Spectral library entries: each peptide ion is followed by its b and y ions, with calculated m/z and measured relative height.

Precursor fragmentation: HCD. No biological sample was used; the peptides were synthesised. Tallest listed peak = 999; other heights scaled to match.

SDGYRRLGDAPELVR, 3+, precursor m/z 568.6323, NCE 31
175.12 239 y1
203.07 43 b2
307.19 130 y5 2+
368.18 43 b6 2+
387.27 87 y3
510.75 999 b9 2+
516.31 22 y4
546.27 109 b10 2+
613.37 217 y5
659.31 217 b12 2+
684.40 391 y6
715.85 174 b13 2+
765.39 174 b14 2+

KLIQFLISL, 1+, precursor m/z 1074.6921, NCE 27
483.33 60 b4
630.40 160 b5
720.43 40 y6
743.48 500 b6
856.57 999 b7
943.60 310 b8

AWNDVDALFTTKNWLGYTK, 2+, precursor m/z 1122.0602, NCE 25
248.16 500 y2
258.12 250 b2
468.25 749 y4
487.19 500 b4
772.33 250 b7
878.97 250 y15 2+
885.41 250 b8
993.50 749 y17 2+
1110.59 250 y9
1211.64 749 y10
1358.71 999 y11
1471.79 500 y12
1542.83 500 y13
1657.86 500 y14

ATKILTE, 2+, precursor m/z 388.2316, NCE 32
148.06 999 y1
173.09 180 b2
249.11 559 y2
301.19 120 b3
362.19 70 y3
414.27 390 b4
527.36 110 b5
603.37 240 y5
704.42 90 y6

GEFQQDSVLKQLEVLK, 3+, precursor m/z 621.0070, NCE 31
147.11 270 y1
187.07 561 b2
260.20 303 y2
334.14 90 b3
359.27 146 y3
429.28 90 y7 2+
462.20 34 b4
485.82 90 y8 2+
488.31 135 y4
535.35 34 y9 2+
578.87 258 y10 2+
601.39 146 y5
636.38 359 y11 2+
700.41 999 y12 2+
729.45 292 y6
764.44 539 y13 2+
801.41 11 b14 2+
837.97 819 y14 2+
857.55 236 y7
970.63 236 y8
1069.70 56 y9
1156.73 79 y10
1271.76 112 y11
1399.82 67 y12

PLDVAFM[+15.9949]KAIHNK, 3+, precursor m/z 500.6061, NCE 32
147.11 300 y1
211.14 420 b2
261.16 649 y2
326.17 619 b3
355.72 50 y6 2+
398.21 460 y3
425.24 190 b4
429.24 110 y7 2+
459.74 20 b8 2+
495.26 120 b9 2+
496.28 360 b5
502.77 220 y8 2+
511.30 260 y4
538.29 440 y9 2+
582.34 539 y5
587.82 360 y10 2+
620.33 140 b11 2+
643.34 190 b6
645.34 999 y11 2+
677.35 50 b12 2+
701.88 759 y12 2+
710.43 380 y6
790.38 20 b7
857.47 150 y7
989.51 20 b9
1004.53 110 y8
1075.57 110 y9
1102.60 30 b10